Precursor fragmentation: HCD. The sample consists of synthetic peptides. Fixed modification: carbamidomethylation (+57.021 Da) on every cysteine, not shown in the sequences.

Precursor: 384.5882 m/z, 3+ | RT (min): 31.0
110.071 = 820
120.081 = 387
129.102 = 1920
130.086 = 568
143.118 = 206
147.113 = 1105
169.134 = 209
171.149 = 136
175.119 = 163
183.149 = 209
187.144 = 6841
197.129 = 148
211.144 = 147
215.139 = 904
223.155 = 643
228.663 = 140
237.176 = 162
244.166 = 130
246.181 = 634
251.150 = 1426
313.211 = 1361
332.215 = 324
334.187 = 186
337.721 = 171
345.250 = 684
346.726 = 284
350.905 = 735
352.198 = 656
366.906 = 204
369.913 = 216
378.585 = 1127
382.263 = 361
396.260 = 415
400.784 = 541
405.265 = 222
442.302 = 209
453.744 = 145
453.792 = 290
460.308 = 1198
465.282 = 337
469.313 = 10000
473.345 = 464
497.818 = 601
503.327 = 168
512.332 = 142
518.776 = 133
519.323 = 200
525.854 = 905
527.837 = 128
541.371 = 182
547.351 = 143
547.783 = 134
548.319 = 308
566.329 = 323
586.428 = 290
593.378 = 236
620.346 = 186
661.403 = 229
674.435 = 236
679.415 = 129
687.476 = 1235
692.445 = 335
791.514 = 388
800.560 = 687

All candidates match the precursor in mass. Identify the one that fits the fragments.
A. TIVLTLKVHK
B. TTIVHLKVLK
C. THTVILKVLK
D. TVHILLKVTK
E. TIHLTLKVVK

Answer: E

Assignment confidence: 0.99
Assignments:
- y1, 147.113
- y2, 246.181
- y3, 345.250
- y4, 473.345
- y4 2+, 237.176
- y5, 586.428
- y6, 687.476
- y7, 800.560
- y7 2+, 400.784
- y8 2+, 469.313
- y8 3+, 313.211
- y9 2+, 525.854
- y9 3+, 350.905
- b2, 215.139
- b3, 352.198
- b4, 465.282
- b5, 566.329
- b6, 679.415
- b8 2+, 453.792
- b9 2+, 503.327
- y1-H2O, 129.102
- y1-NH3, 130.086
- y4-NH3 2+, 228.663
- y8-H2O 2+, 460.308
- b2-H2O, 197.129
- b3-H2O, 334.187
- b5-H2O, 548.319
- b6-H2O, 661.403
- a2, 187.144
- prec-H2O 3+, 378.585
- internal IH-CO, 223.155
- internal IH, 251.150
- internal TLKV, 442.302
- imm. H, 110.071